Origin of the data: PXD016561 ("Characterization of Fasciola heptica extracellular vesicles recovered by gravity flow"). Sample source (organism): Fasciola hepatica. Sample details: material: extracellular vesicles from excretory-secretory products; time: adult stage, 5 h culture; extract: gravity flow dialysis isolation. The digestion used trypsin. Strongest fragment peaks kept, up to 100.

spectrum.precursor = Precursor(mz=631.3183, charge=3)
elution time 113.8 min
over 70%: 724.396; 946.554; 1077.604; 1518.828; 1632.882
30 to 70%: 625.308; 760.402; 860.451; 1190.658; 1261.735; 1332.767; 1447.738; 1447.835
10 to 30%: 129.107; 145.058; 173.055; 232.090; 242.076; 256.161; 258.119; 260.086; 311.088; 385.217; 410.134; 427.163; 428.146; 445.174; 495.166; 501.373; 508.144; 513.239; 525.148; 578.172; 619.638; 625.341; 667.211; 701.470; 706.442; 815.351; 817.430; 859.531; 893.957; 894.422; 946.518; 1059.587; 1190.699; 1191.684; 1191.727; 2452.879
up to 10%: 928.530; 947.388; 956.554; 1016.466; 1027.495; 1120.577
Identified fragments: b2 = 173.055 | a3 = 232.090 | b3-H2O = 242.076 | b3 = 260.086 | b5-H2O = 427.163 | b5-NH3 = 428.146 | b5 = 445.174 | y4 = 501.373 | precursor-H2O 3+ = 625.308 | y6 = 701.470 | y14 2+ = 724.396 | b9 = 815.351 | y8 = 859.531 | y17 2+ = 860.451 | y9-H2O = 928.530 | y9 = 946.554 | y10-H2O = 1059.587 | y10 = 1077.604 | y11 = 1190.699 | y12 = 1261.735 | y13 = 1332.767 | y15 = 1518.828 | y16 = 1632.882
Candidate peptides:
1. DGSNADAALMSSAAELLKK - secure
PTMs: none
Chemical formula: C78H134N22O30S
Theoretical neutral mass: 1890.9357 Da
Intensity explained: 62%
Bond coverage: 12 of 18
Protein: Uncharacterized protein (D915_004263, A0A2H1C5M7)
Residues: 211-229
Observed mass: 1890.933 Da
Residues whose order the peaks leave open: D1-G2, S12-A13, A14-E15, L16-K19